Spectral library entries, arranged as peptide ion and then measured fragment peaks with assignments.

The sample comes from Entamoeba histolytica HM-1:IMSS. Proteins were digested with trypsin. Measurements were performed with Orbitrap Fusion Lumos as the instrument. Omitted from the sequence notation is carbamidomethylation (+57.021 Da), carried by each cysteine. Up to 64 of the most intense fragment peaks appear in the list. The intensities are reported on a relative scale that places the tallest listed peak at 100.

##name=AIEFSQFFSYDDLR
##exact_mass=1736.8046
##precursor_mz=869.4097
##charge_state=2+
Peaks
157.133: 100 a2, 175.119: 19 y1, 185.128: 75 b2, 185.165: 11, 191.118: 14,
201.087: 6, 201.123: 5, 216.098: 13 int SQ, 217.133: 26, 219.113: 7,
226.119: 6, 229.093: 5, 231.113: 9, 235.108: 6 int FS, 243.134: 8 int IE,
244.213: 22, 245.128: 17, 246.123: 6, 249.123: 15 int EF-CO, 258.108: 6,
259.108: 7 int EF-H2O, 274.119: 10, 277.118: 8 int EF, 288.203: 72 y2, 294.181: 17,
300.203: 13, 314.171: 39 b3, 316.113: 6, 316.165: 13, 345.157: 7 int FSQ-H2O,
346.139: 10, 363.166: 9 int FSQ, 403.230: 16 y3, 445.208: 7, 461.239: 6 b4,
474.198: 5, 518.257: 8 y4, 681.320: 13 y5, 722.334: 33, 768.351: 48 y6,
850.429: 11, 889.426: 7, 915.419: 71 y7, 930.418: 9, 963.512: 8,
974.478: 8, 1062.487: 63 y8, 1074.524: 7, 1149.577: 14, 1172.526: 6 y9-H2O,
1173.517: 12 y9-NH3, 1190.546: 27 y9, 1220.616: 13, 1260.557: 6 y10-NH3, 1277.578: 61 y10,
1349.656: 12, 1424.647: 35 y11, 1462.744: 6, 1535.680: 6 y12-H2O, 1553.691: 18 y12,
1554.688: 20 y12 iso1, 1577.769: 6, 1706.815: 5, 1777.847: 6
ID confidence: almost certain, 99%

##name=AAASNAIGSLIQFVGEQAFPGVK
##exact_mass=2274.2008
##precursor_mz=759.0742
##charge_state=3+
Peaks
159.092: 12, 166.086: 27, 169.097: 11, 171.112: 12, 173.129: 12,
177.102: 10, 186.087: 10, 187.071: 13, 190.053: 16, 199.180: 10,
201.123: 15, 223.107: 31, 227.175: 11, 232.093: 22, 244.093: 15,
244.213: 65, 245.095: 61, 273.120: 9 int ASN, 299.061: 14, 300.062: 14,
300.203: 20, 315.130: 9 int GEQ, 317.183: 8, 327.167: 10, 330.184: 9,
358.179: 23, 398.167: 12 b5-NH3, 400.255: 100 y4, 415.196: 16 b5, 440.216: 17,
442.195: 8, 460.203: 15, 469.204: 10 b6-NH3, 485.275: 8, 486.232: 11 b6,
516.282: 17 y10 2+, 547.326: 15 y5, 559.271: 10, 580.279: 31, 599.310: 12 b7,
618.362: 19 y6, 627.322: 9, 670.421: 12, 700.867: 8, 728.365: 8,
743.369: 11 b9, 746.420: 18 y7, 757.419: 10, 792.928: 13, 838.435: 12 b10-H2O,
856.452: 18 b10, 875.458: 13 y8, 915.447: 14, 932.485: 61 y9, 1031.555: 27 y10,
1033.557: 11, 1139.680: 9, 1178.624: 17 y11, 1179.622: 21 y11 iso1, 1353.783: 10,
1354.782: 10, 1698.935: 9, 1899.661: 8, 2317.045: 8
ID confidence: almost certain, 99%

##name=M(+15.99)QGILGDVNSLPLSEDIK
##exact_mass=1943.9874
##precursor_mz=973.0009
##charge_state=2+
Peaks
155.081: 4, 165.069: 22, 175.119: 6, 183.149: 5, 186.124: 16 int VN-CO,
212.103: 8 b2-CH4SO, 213.087: 4, 214.119: 11 int VN, 230.114: 23, 244.214: 16,
259.075: 11 b2-NH3, 260.197: 12 y2, 269.125: 5 b3-CH4SO, 276.101: 37 b2, 300.203: 6,
309.157: 5, 333.123: 42 b3, 369.178: 7, 375.224: 9 y3, 401.185: 4,
418.212: 40 a4, 446.207: 36 b4, 531.296: 5 a5, 542.245: 21 int PLSED, 550.241: 5,
551.257: 8, 559.292: 7 b5, 565.298: 4, 586.283: 7, 591.299: 11 y5,
599.323: 5 y11-NH3 2+, 655.328: 6 int PLSEDI, 663.324: 8, 664.339: 6, 673.311: 5,
711.893: 5, 712.413: 5, 743.886: 8, 776.406: 6, 779.378: 5,
783.425: 6 y7-H2O, 801.434: 100 y7, 830.406: 5 b8, 878.439: 4, 886.427: 6,
904.466: 5, 914.517: 10 y8, 941.517: 6, 1001.552: 11 y9, 1005.517: 5,
1115.593: 16 y10, 1118.595: 6, 1169.631: 6, 1214.666: 14 y11, 1233.625: 6,
1262.634: 7, 1329.706: 4, 1330.695: 5, 1386.712: 43 y13, 1422.770: 19,
1486.765: 17, 1499.795: 29 y14, 1612.865: 4, 1669.899: 7 y16
ID confidence: almost certain, 99%

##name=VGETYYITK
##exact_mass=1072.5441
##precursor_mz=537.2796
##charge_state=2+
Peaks
120.081: 40, 129.066: 8, 129.102: 61 a2, 130.086: 26 y1-NH3, 136.076: 77 immonium Y,
147.113: 52 y1, 149.045: 17, 157.097: 40 b2, 159.092: 8, 167.055: 18,
173.128: 100, 175.119: 14, 184.071: 9, 185.165: 12, 187.071: 12,
187.144: 28, 197.129: 20, 199.181: 15, 201.123: 32, 215.139: 32,
230.150: 7 y2-H2O, 244.213: 39, 248.160: 33 y2, 249.160: 8, 260.196: 7,
265.118: 12, 281.051: 21, 286.140: 8 b3, 288.119: 7 int GET, 288.202: 7,
292.129: 7, 299.062: 60, 300.203: 24, 301.059: 15, 327.134: 11,
333.192: 17, 359.028: 7, 360.029: 10, 361.244: 22 y3, 415.035: 10,
416.037: 38, 417.034: 12, 428.182: 13 int TYY, 433.171: 7, 496.255: 8,
504.108: 8, 524.308: 25 y4, 586.250: 7, 596.235: 8, 614.245: 10,
659.317: 9, 668.343: 7, 687.370: 17 y5, 724.363: 10, 725.365: 20,
788.418: 37 y6, 831.456: 15, 844.399: 7, 858.413: 7, 871.428: 10,
872.432: 47, 917.461: 19 y7, 956.472: 15 y8-H2O, 974.481: 88 y8
ID confidence: almost certain, 99%